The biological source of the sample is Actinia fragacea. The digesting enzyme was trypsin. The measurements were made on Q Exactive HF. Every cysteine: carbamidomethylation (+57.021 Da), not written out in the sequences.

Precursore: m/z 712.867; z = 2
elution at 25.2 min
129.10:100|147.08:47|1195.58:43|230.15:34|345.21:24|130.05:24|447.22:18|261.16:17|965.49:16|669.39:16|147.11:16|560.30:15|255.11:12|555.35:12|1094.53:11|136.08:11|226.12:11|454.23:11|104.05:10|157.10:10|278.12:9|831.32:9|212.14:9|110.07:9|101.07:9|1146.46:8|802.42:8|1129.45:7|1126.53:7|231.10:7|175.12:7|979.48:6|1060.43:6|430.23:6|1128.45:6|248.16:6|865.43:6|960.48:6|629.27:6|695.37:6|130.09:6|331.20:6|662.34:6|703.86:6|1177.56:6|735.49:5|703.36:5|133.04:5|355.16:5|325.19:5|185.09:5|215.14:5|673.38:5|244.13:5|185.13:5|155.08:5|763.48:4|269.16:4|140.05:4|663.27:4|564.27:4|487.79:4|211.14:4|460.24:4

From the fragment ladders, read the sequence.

A neutral mass of 1423.719 Da follows from the precursor at m/z 712.867 with charge 2+.

y ladder (C-terminus first), start = water + proton (19.018):
y1 147.11: +128.09 = K
y2 261.16: +114.05 = N
y(n) 447.22: +186.06 = a gap that fits W, or A + D, or E + G (order open)
y(n) 560.30: +113.08 = L/I
y(n) 673.38: +113.08 = L/I
y(n) 802.42: +129.04 = E
y(n) 965.49: +163.07 = Y
y(n) 1094.53: +129.04 = E
y(n) 1195.58: +101.05 = T
From the final y ion to the full peptide (MH+): 229.15 = a gap that fits K + T (order open)

Stepping through the b ions from the N-terminus, beginning from a proton (1.007):
b2 230.15: +229.14 = a gap that fits K + T (order open)
b3 331.20: +101.05 = T
b4 460.24: +129.04 = E
b(n) 865.43: +405.19 = a gap of unknown composition

What the steps support is [gap 229.14]TEYELL[gap 186.06]NK; they leave the rest open. Mass does not tell L from I, so L stands for either.

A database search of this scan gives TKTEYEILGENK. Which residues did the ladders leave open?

229.14 = TK (calculated 229.143)
186.06 = GE (calculated 186.064)
Its calculated mass is 1423.719 Da, and the precursor gives 1423.719.

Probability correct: 99%
Ions assigned: 147.11 = y1, 261.16 = y2, 447.22 = y4, 560.30 = y5, 673.38 = y6, 802.42 = y7, 965.49 = y8, 1094.53 = y9, 1195.58 = y10, 662.34 = y11++, 230.15 = b2, 331.20 = b3, 460.24 = b4, 865.43 = b7, 129.10 = y1-H2O, 130.09 = y1-NH3, 244.13 = y2-NH3, 1177.56 = y10-H2O, 212.14 = b2-H2O, 703.86 = parent-H2O++, 136.08 = Imm-Y